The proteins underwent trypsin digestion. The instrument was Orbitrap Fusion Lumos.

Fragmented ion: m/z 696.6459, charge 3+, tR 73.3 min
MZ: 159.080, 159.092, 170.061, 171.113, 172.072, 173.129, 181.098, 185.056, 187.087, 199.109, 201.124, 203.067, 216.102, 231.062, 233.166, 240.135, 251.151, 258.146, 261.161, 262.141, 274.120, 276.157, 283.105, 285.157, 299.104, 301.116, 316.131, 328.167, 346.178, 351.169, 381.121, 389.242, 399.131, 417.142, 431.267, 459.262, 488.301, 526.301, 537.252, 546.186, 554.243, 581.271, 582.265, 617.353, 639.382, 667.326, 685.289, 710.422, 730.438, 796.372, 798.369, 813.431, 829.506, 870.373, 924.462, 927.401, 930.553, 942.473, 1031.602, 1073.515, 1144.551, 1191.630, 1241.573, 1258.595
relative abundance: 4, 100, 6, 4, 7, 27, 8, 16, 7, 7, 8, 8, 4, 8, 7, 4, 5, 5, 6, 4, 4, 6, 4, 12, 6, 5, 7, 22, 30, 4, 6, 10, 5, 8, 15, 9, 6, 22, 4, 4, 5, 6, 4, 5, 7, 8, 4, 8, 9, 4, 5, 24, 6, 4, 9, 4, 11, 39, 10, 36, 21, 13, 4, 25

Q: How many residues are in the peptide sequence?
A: Number of residues: 18.

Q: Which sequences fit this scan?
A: DDWENGLNAMECALHLEK
Match probability: 0.99

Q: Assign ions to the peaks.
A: imm(W) 159.092, y8 942.473, y9 1073.515, y11 1258.595, y7 813.431, y4 526.301, y10 1144.551, NGL internal 285.157, y3 389.242, y8-18 924.462, b2 231.062, a2 203.067, y6 710.422, b3 417.142, WE internal 316.131, NG internal 172.072, y5 639.382, y2 276.157, LH internal 251.151, ENG internal 301.116, b3-18 399.131, y2-18 258.146, ENG-18 internal 283.105, y11-17 1241.573, GL internal 171.113, b4 546.186

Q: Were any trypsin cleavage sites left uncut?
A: Missed cleavages: none.

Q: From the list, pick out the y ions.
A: y2, y3, y4, y5, y6, y7, y8, y9, y10 and y11.

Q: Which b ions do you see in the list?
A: b2, b3 and b4.

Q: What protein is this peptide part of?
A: Ferritin (LOC113929243, A0A6P9FDK0), residues 282 to 299; it is shared, with other genes numbering 8.